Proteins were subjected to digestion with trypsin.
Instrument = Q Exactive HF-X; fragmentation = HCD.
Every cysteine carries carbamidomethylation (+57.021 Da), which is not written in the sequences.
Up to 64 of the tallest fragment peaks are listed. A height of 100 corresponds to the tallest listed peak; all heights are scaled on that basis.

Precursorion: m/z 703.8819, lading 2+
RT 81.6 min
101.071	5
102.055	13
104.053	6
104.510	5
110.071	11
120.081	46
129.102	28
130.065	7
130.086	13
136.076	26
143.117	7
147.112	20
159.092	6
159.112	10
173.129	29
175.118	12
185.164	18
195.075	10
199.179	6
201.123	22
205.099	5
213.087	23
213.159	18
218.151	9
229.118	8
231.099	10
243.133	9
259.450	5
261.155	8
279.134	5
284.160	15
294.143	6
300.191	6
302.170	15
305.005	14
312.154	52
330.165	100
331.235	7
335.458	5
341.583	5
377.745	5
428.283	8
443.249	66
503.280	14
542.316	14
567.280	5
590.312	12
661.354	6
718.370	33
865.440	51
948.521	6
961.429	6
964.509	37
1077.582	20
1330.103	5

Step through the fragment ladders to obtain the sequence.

For the precursor at m/z 703.8819 in charge state 2+, the neutral mass is 1405.749 Da.

y series, read from the C-terminus, starting from water plus a proton (19.018):
y1 147.112: +128.094 = K
y2 218.151: +71.039 = A
y3 331.235: +113.084 = L/I
y5 503.280: +172.045 = perhaps D + G (order unknown)
y6 590.312: +87.032 = S
y7 661.354: +71.042 = A
y8 718.370: +57.016 = G
y9 865.440: +147.070 = F
y10 964.509: +99.069 = V
y11 1077.582: +113.073 = L/I
From the final y ion to the whole peptide (MH+): 329.17 = a gap, not read here

b series | from N-terminus | start H+ (1.007):
b2 231.099: +230.092 = perhaps E + T, or M + V (order unknown)
b3 330.165: +99.066 = V
b4 443.249: +113.084 = L/I
b5 542.316: +99.067 = V

Combined: <230.092>VLVFGAS<172.045>LAK. These steps give only the mass of each gap. Each L may be isoleucine.

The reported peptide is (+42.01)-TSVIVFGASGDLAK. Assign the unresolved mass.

230.092 = (+42.01)-TS (calculated 230.090)
172.045 = GD (calculated 172.048)
The peptide's calculated mass is 1405.745 Da.

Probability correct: 0.99
What each peak is: immonium F 120.08 | y1-H2O 129.10 | y1-NH3 130.09 | y1 147.11 | internal VI-CO 185.16 | y2-NH3 201.12 | internal FG 205.10 | b2-H2O 213.09 | internal VI 213.16 | y2 218.15 | internal DL 229.12 | b2 231.10 | internal SVI 300.19 | a3 302.17 | b3-H2O 312.15 | b3 330.17 | y3 331.24 | b4 443.25 | y5 503.28 | b5 542.32 | y6 590.31 | y7 661.35 | y8 718.37 | y9 865.44 | y10 964.51 | y11 1077.58